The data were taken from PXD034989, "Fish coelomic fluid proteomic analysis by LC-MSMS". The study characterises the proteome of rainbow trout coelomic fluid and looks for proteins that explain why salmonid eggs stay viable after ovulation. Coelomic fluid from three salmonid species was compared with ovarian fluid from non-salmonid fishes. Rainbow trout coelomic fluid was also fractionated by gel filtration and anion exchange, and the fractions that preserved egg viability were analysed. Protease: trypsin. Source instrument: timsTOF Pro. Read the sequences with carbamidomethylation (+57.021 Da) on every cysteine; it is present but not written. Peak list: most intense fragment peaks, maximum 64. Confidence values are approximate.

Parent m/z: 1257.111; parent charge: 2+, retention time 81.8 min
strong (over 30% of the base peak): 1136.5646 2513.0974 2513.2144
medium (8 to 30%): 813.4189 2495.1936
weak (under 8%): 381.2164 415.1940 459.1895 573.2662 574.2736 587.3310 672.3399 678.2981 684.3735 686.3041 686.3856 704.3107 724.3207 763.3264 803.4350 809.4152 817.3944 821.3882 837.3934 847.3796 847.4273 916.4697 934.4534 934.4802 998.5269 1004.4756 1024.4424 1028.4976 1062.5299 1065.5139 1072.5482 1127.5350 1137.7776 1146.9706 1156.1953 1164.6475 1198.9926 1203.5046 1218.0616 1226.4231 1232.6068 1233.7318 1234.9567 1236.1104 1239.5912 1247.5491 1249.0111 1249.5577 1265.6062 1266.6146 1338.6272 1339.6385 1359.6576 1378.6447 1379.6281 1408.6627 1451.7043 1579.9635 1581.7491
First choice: MLSASTMLVQWEPPEEPNGQIR
Estimated confidence: highly likely, 90%
Could also be: -
Chemical formula: C109H173N29O35S2 | Theoretical neutral mass: 2512.2090 Da | Share of listed intensity explained: 51% | Neutral mass: 2512.207 Da | Stretches of unproven order: M1-V9, P13-E15, N18-R22
Fragment matches:
- 573.2662: b6-H2O
- 587.3310: y5
- 684.3735: y6
- 704.3107: b7-H2O
- 813.4189: y7
- 817.3944: b8-H2O
- 916.4697: b9-H2O
- 934.4802: b9
- 1062.5299: b10
- 1136.5646: y10
- 1265.6062: y11
- 1359.6576: b12-H2O
- 1451.7043: y12
- 2513.2144: prec